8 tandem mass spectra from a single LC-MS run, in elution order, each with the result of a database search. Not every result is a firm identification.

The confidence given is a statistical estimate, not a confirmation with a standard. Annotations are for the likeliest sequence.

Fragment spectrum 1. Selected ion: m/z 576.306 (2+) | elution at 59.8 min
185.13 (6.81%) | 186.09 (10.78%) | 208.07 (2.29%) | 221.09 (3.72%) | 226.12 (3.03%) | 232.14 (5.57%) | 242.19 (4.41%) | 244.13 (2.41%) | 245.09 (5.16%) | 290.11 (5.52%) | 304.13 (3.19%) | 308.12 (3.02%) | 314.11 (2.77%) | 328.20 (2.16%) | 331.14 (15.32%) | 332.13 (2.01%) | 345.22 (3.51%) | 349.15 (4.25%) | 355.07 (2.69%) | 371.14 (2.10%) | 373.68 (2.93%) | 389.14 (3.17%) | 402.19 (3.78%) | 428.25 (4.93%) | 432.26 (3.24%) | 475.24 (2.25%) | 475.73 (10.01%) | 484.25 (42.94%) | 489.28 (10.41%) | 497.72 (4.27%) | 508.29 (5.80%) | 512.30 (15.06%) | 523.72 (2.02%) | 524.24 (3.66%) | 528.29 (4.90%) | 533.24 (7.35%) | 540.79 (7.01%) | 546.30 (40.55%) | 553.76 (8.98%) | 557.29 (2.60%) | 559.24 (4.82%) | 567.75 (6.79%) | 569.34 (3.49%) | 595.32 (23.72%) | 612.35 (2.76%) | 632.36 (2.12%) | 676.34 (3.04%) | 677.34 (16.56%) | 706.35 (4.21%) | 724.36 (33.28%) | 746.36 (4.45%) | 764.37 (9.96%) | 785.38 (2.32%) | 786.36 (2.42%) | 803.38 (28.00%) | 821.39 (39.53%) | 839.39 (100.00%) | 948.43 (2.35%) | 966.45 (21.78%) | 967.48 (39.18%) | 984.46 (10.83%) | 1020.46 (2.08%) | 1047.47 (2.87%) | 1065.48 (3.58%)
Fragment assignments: 232.14: y(2) +GR | 345.22: y(3) +L | 508.29: y(4) +Y | 595.32: y(5) +S | 724.36: y(6) +E | 839.39: y(7) +D | 967.48: y(8) +K | 484.25: y(8)++ | 540.79: y(9)++ +L | 185.13: b(2) +AL | 428.25: b(4) +KD | 557.29: b(5) +E | 328.20: y(3)-NH3 | 706.35: y(6)-H2O | 475.24: y(8)-H2O++ | 475.73: y(8)-NH3++ | 242.19: LK internal | 244.13: KD internal
Best match: ALKDESYLGR
P(correct): 99%
Mods: none | Calculated monoisotopic mass: 1150.5982 Da | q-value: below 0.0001 | Protein: NmrA-like domain-containing protein (CT1084, Q8KDG6)

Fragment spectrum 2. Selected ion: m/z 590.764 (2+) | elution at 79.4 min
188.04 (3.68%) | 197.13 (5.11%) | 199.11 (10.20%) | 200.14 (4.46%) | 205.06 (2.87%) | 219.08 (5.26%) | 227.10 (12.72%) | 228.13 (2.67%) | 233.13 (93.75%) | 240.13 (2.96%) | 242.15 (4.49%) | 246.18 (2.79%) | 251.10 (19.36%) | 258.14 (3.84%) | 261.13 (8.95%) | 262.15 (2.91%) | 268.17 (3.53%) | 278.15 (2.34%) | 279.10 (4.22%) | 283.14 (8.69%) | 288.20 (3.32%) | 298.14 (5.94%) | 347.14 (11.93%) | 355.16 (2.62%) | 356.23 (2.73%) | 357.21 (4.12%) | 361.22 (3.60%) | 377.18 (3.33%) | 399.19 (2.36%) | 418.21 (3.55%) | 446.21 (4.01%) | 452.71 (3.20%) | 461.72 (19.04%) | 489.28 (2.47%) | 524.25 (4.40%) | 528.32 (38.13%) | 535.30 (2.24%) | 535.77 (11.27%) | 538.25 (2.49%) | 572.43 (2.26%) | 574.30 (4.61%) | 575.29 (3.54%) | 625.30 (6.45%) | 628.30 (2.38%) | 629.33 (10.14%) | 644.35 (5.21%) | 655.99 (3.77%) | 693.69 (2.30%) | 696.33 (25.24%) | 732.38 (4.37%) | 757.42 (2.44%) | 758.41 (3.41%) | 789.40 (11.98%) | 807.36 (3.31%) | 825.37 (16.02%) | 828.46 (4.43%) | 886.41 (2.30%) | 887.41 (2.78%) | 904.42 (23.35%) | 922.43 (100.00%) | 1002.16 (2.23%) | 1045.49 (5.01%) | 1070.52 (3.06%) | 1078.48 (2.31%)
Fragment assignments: 262.15: y(2) +SR | 377.18: y(3) +D
Best match: HGFFPM[Oxidation]ADSR
P(correct): 60%
Other possibilities: another sequence or form 40%

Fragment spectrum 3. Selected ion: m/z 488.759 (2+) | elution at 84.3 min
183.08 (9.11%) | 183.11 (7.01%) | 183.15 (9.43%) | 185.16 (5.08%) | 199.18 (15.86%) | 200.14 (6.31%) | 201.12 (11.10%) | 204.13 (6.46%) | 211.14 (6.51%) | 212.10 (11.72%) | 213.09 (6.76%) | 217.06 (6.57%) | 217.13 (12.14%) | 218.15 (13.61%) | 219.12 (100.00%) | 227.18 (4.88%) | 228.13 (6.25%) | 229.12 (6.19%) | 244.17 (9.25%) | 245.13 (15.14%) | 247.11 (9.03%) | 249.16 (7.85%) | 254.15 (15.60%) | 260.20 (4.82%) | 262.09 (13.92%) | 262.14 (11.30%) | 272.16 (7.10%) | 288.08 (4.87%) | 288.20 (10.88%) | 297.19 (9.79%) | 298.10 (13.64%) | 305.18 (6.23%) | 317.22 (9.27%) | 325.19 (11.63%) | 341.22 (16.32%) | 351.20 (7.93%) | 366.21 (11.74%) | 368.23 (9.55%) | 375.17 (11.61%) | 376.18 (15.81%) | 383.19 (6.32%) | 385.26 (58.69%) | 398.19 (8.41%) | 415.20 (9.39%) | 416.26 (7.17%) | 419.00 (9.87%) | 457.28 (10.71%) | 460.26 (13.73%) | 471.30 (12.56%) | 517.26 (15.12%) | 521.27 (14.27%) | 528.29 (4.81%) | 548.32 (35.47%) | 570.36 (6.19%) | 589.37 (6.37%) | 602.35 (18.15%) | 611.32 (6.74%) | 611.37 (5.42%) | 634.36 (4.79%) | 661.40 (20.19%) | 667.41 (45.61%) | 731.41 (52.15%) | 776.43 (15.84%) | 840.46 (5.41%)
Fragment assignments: 288.20: y(2) +IR | 385.26: y(3) +P | 548.32: y(4) +Y | 661.40: y(5) +L | 776.43: y(6) +D | 368.23: y(3)-NH3 | 183.08: b(2)-H2O | 298.10: b(3)-H2O
Best match: EADLYPIR
P(correct): 99%
Mods: none | Calculated monoisotopic mass: 975.5025 Da | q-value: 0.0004 | Protein: ABC transporter, ATP-binding protein (CT0326, Q8KFK0)
Probably co-isolated: M[Oxidation]VPLGM[Oxidation]LGK, charge 2, m/z 489.26; its peaks: 204.13: y(2) | 247.11: b(2) | 317.22: y(3) | 521.27: y(5) | 634.36: y(6) | 731.41: y(7)

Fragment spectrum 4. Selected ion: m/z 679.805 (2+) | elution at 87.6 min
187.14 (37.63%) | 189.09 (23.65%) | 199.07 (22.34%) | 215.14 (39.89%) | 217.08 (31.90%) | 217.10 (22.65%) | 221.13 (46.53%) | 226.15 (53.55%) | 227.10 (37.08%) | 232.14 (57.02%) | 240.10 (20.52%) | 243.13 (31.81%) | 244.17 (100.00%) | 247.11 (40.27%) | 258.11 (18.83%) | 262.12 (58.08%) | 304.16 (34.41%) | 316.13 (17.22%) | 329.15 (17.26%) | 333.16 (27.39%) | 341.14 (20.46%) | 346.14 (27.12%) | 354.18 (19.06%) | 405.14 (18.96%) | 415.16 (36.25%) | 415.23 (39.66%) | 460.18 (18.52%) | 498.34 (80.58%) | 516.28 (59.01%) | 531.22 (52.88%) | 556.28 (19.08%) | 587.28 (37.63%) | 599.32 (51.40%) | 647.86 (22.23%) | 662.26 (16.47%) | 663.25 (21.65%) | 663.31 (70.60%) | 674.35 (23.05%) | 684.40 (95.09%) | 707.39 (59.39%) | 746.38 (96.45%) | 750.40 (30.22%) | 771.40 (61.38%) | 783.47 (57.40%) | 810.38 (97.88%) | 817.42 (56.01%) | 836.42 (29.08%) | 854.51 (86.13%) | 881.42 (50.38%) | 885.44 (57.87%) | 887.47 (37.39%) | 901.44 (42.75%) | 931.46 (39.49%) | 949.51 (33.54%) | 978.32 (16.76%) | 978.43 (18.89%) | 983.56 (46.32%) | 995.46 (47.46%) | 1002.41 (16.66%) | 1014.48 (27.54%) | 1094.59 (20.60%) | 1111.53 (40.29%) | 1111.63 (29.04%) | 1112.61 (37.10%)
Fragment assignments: 244.17: y(2) +PK | 415.23: y(4) +GN | 516.28: y(5) +T | 663.31: y(6) +M[Oxidation] | 810.38: y(7) +F | 881.42: y(8) +A | 995.46: y(9) +N | 217.08: b(2) +ES | 226.15: y(2)-H2O | 599.32: y(6)-CH4SO | 746.38: y(7)-CH4SO | 817.42: y(8)-CH4SO | 931.46: y(9)-CH4SO | 199.07: b(2)-H2O | 346.14: b(3)-H2O | 460.18: b(4)-H2O | 531.22: b(5)-H2O | 189.09: a(2) | 333.16: FNA internal
Best match: ESFNAFM[Oxidation]TGNPK
P(correct): 99%
Mods: oxidation on M7 | Calculated monoisotopic mass: 1357.5973 Da | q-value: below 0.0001 | Protein: Outer membrane lipoprotein BamD-like domain-containing protein (CT0640, Q8KEP6)
Probably co-isolated: TFPENPEEQLR, charge 2, m/z 680.33; its peaks: 674.35: y(5) | 771.40: y(6) | 885.44: y(7) | 1014.48: y(8)

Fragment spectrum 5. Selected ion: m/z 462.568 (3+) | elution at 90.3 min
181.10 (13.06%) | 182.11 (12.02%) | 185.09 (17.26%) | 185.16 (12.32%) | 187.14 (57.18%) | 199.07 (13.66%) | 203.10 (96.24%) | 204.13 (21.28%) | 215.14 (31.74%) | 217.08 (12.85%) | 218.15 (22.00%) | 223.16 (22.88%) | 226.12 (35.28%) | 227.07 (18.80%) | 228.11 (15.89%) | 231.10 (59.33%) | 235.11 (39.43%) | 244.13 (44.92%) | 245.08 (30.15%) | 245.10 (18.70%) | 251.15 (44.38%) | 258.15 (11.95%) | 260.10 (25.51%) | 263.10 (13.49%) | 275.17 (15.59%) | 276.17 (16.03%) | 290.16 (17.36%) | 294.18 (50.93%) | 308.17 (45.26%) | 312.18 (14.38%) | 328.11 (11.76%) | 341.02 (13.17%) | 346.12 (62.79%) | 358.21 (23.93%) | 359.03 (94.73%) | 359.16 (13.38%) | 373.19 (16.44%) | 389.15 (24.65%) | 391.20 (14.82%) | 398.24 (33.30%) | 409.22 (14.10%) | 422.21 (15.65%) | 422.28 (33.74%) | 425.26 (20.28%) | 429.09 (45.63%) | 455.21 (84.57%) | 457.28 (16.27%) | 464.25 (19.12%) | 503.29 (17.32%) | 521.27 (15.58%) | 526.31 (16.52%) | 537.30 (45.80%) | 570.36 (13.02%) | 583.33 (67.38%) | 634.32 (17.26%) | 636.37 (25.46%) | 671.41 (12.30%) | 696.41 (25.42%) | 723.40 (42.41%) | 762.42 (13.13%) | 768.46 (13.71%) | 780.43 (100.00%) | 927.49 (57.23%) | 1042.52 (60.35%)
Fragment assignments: 294.18: y(2) +FK | 422.28: y(3) +K | 537.30: y(4) +D | 636.37: y(5) +V | 723.40: y(6) +S | 780.43: y(7) +G | 927.49: y(8) +F | 464.25: y(8)++ | 1042.52: y(9) +D | 215.14: b(2) +IT | 276.17: y(2)-H2O | 762.42: y(7)-H2O | 187.14: a(2) | 226.12: GSV-H2O internal | 244.13: GSV internal | 328.11: TED-H2O internal | 346.12: TED internal | 359.16: GSVD internal
Best match: ITEDFGSVDKFK
P(correct): 99%
Mods: none | Calculated monoisotopic mass: 1384.6874 Da | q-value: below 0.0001 | Protein: Superoxide dismutase (sodB, Q8KD44)
Probably co-isolated: HLGM[Oxidation]PPTLVM[Oxidation]AGK, charge 3, m/z 461.91; its peaks: 204.13: y(2) | 251.15: b(2) | 275.17: y(3) | 308.17: b(3) | 422.21: y(4) | 455.21: b(4) | 521.27: y(5)

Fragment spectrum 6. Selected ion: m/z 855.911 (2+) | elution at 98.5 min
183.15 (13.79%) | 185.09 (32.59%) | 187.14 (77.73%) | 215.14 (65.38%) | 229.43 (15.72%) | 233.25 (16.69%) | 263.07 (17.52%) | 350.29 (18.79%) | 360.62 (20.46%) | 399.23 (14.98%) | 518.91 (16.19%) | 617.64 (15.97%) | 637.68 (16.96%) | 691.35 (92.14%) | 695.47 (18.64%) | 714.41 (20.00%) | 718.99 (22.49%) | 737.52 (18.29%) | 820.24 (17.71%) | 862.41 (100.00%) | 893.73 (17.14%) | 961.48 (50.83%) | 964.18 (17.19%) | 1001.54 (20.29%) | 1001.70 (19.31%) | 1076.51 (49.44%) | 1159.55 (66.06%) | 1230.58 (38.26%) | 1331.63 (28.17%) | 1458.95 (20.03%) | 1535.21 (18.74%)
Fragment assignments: 691.35: y(6) | 862.41: y(8) +GN | 961.48: y(9) +V | 1076.51: y(10) +D | 215.14: b(2) +TL | 1159.55: y(11)-CH4SO | 1230.58: y(12)-CH4SO | 1331.63: y(13)-CH4SO | 399.23: b(4)-H2O | 187.14: a(2) | 185.09: PS internal | 263.07: M[Oxidation]D internal
Best match: TLTTAM[Oxidation]DVGNPSNFAR
P(correct): 90%
Mods: oxidation on M6 | Calculated monoisotopic mass: 1709.8043 Da | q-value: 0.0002 | Protein: Threonine synthase (thrC, Q8KAW6)

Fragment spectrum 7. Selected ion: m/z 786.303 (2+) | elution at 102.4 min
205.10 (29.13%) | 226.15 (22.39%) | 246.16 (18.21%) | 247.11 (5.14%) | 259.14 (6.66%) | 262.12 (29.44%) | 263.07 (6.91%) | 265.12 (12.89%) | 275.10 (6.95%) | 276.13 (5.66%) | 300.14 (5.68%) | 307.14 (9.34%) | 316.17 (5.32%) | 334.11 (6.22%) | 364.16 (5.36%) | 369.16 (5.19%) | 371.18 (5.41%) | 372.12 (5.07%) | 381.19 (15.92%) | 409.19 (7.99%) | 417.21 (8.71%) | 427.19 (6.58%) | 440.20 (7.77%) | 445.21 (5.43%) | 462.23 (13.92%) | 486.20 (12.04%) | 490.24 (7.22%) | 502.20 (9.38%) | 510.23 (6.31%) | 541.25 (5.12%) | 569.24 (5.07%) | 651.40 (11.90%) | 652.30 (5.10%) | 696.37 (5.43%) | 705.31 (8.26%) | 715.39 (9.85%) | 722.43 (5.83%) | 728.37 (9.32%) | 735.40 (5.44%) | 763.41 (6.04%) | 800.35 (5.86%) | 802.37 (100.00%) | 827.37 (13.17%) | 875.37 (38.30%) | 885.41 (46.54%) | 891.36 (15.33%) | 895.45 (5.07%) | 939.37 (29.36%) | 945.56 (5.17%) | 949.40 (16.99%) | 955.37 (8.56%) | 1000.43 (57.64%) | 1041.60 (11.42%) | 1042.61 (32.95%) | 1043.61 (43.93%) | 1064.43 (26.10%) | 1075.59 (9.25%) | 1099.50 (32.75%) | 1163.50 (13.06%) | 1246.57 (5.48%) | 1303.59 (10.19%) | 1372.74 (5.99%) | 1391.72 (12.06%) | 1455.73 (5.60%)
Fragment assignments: 939.37: y(10) | 334.11: b(3) +ADM[Oxidation] | 502.20: b(5) +PA | 265.12: y(2)-CH4SO | 875.37: y(10)-CH4SO | 569.24: b(6)-CH4SO
Best match: ADM[Oxidation]PAMPPGGMGGGM[Oxidation]Y
P(correct): 30%
Other possibilities: ADM[Oxidation]PAMPPGGM[Oxidation]GGGMY 25%; another sequence or form 45%
Same sequence; the site is what is uncertain.
Probably co-isolated: GFGFVDM[Oxidation]PNESEAR, charge 2, m/z 786.34; its peaks: 205.10: b(2) | 246.16: y(2) | 262.12: b(3) | 409.19: b(4) | 462.23: y(4) | 705.31: y(6) | 802.37: y(7) | 949.40: y(8) | 1064.43: y(9) | 1163.50: y(10)

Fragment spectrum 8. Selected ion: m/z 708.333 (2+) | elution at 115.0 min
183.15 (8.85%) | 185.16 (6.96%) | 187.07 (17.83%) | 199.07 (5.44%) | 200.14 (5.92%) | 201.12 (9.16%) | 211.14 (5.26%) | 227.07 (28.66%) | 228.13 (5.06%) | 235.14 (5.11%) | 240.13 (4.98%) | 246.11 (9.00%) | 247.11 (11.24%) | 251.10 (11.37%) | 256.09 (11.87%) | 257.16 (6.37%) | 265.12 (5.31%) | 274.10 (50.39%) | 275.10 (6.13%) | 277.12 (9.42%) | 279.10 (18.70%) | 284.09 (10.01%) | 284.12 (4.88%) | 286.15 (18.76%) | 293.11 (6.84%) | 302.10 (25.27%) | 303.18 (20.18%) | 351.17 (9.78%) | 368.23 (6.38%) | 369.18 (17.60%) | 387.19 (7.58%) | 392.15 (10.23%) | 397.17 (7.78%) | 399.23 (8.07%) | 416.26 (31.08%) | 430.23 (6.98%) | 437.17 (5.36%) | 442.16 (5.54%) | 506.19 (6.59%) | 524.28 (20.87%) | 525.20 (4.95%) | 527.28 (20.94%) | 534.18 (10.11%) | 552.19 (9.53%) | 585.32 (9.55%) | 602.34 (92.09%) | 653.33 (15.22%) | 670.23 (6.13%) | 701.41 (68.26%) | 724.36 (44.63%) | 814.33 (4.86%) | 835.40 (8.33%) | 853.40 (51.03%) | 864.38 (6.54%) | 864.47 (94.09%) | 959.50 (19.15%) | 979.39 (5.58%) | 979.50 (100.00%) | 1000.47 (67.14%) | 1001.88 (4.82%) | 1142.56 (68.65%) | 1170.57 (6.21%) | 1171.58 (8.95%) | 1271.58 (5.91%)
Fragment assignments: 303.18: y(2) +QR | 416.26: y(3) +L | 602.34: y(4) +W | 701.41: y(5) +V | 864.47: y(6) +Y | 979.50: y(7) +D | 1142.56: y(8) +Y | 274.10: b(3) +SGE | 437.17: b(4) +Y | 552.19: b(5) +D | 814.33: b(7) +YV | 286.15: y(2)-NH3 | 399.23: y(3)-NH3 | 585.32: y(4)-NH3 | 256.09: b(3)-H2O | 534.18: b(5)-H2O | 246.11: a(3) | 187.07: GE internal | 251.10: YD-CO internal | 265.12: EY-CO internal | 275.10: EY-H2O internal | 279.10: YD internal | 293.11: EY internal | 442.16: YDY internal
Best match: SGEYDYVWLQR
P(correct): 99%
Mods: none | Calculated monoisotopic mass: 1414.6517 Da | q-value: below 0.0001 | Protein: Glycosyl transferase (CT0219, Q8KFV2)
Probably co-isolated: EDGLFEAESYVR, charge 2, m/z 707.83; its peaks: 302.10: b(3) | 524.28: y(4) | 653.33: y(5) | 724.36: y(6) | 853.40: y(7) | 1000.47: y(8) | 1170.57: y(10)

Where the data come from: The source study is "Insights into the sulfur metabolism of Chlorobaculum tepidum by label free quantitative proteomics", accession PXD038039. In terms of species, the sample is from Chlorobaculum tepidum TLS. Sample details: material: whole cell lysate; time: 40 hours post incubation. Proteolytic enzyme: trypsin. Acquired with HCD fragmentation.